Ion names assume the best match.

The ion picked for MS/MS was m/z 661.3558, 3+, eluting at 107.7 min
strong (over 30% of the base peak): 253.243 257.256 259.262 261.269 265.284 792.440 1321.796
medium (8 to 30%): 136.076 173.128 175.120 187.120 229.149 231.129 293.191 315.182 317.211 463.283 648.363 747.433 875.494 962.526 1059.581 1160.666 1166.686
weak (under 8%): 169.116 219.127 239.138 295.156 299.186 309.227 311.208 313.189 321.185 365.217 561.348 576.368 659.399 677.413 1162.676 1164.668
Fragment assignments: 792.44 (b(5)); 648.36 (y(6)); 175.12 (y(1)); 962.53 (y(9)); 747.43 (y(7)); 1059.58 (y(10)); 463.28 (b(2)); 875.49 (y(8)); 365.22 (y(7)-H2O++); 576.37 (b(3)); 659.40 (b(4)-H2O); 677.41 (b(4))
Putative peptide: (tmtpro)-ASLTDMPSQVSVVSTR
P(correct): 0.99
Elemental formula: C77[13C]7H145N21[15N]2O29S | Calculated monoisotopic mass: 1981.0475 Da | Cleavages seen: 10 of 15 | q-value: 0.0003

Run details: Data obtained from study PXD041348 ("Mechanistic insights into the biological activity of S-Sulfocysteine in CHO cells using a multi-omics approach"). Origin (species): Cricetulus griseus. Sample details: run type: fraction series; strain: CHO-K1 GS; material: cells; extract: tryptic peptides, high pH reversed-phase fraction; fraction: fraction 3. Digestion was done with trypsin. The instrument was timsTOF Pro.